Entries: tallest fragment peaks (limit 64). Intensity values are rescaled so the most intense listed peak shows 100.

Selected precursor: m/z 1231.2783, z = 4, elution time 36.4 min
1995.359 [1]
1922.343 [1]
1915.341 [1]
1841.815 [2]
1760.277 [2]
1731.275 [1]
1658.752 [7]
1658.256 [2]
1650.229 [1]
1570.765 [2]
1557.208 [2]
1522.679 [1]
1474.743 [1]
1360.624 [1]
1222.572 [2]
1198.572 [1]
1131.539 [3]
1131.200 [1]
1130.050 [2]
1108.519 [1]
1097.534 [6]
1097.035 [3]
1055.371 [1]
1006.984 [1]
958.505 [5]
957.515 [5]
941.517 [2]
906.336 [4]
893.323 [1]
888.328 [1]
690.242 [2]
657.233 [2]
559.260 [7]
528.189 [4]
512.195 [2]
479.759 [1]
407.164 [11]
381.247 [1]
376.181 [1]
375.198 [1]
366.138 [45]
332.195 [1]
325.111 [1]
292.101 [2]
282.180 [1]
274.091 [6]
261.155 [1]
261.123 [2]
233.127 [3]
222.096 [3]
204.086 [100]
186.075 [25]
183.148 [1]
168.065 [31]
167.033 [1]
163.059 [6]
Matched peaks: nothing assigned
Shortlist: unidentified
Measured neutral mass: 4921.084 Da

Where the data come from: Proteolysis: trypsin. Which fragmentation method? HCD.